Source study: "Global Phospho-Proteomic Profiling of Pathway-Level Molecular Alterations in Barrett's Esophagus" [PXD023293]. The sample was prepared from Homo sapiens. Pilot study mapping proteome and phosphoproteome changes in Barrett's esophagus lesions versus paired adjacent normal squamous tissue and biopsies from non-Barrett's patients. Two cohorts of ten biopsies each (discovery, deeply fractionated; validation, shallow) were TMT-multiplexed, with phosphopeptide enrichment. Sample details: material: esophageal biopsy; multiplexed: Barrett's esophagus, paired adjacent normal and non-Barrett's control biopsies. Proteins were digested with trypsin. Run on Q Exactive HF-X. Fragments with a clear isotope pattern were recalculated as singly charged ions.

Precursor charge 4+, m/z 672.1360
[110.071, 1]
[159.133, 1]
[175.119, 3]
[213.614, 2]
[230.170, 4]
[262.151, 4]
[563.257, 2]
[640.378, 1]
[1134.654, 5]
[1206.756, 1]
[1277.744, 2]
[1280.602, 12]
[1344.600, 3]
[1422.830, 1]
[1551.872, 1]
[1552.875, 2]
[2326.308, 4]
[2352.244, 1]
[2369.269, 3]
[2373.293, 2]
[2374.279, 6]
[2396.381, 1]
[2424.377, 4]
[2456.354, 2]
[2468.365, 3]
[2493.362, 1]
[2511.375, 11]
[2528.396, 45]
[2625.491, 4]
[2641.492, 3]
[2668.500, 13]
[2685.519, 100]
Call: [TMT6plex]-EGVK[TMT6plex]FDESEK[TMT6plex]TK[TMT6plex]ESR, 90%
Modifications: a TMT 6/10/11-plex tag on the N-terminus, a TMT 6/10/11-plex tag on K4, a TMT 6/10/11-plex tag on K10 and a TMT 6/10/11-plex tag on K12; Formula: C106[13C]16H201N25[15N]4O37; Theoretical neutral mass: 2684.5156 Da; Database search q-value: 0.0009; Species: Homo sapiens; Residues the ladder does not order: E1-D6, S8-E9, K10-E13
Assigned peaks: 175.119: y1; 262.151: y2; 1206.756: y6; 1422.830: y8; 1551.872: y9; 1134.654: b6; 2424.377: b13; 2396.381: a13; 2685.519: p; 230.170: cleaved tag; 1552.875: y9 13C